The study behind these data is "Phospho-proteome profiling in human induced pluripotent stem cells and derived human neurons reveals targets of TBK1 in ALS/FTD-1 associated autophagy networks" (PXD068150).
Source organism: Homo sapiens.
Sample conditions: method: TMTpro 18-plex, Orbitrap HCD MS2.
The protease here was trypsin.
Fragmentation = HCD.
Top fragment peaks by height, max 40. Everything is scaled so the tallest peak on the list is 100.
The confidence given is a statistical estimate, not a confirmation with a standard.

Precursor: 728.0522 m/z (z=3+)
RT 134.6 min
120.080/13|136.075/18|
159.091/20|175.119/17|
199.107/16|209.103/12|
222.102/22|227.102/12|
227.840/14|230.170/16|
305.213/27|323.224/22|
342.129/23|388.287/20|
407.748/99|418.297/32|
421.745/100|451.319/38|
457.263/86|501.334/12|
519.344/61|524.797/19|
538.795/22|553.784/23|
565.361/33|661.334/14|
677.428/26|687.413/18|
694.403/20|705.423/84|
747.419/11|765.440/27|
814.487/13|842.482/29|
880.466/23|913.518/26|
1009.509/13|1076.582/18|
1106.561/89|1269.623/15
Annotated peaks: 136.075 is immonium Y | 159.091 is immonium W | 199.107 is internal PE-CO | 209.103 is internal HA | 227.102 is internal PE | 305.213 is tag ion | 342.129 is internal PED | 418.297 is b(1) | 421.745 is b(4)²⁺ | 451.319 is y(1) | 457.263 is b(5)²⁺ | 501.334 is b(2)-H2O | 519.344 is b(2) | 538.795 is b(6)²⁺ | 553.784 is y(7)²⁺ | 565.361 is y(2) | 677.428 is a(3) | 687.413 is b(3)-H2O | 694.403 is y(3) | 705.423 is b(3) | 765.440 is y(4) | 814.487 is a(4) | 842.482 is b(4) | 880.466 is y(5) | 913.518 is b(5) | 1009.509 is y(6) | 1076.582 is b(6) | 1106.561 is y(7) | 1269.623 is y(8)
Possible identities:
1) [+304.2071]-LTWHAYPEDAENK[+304.2071], 99%
Modified residues: a TMTpro tag on the N-terminus and a TMTpro tag on K13 | Molecular formula: C87[13C]14H150N20[15N]4O29 | Precursor mass error: -0.2 ppm | Intensity explained: 78% | Bonds covered: 12 of 12 | Protein match: Chromobox protein homolog 5 (CBX5, P45973) | Location: 172-184 | Taxon: Homo sapiens | Observed mass: 2181.135 Da | Order not shown by the fragments: none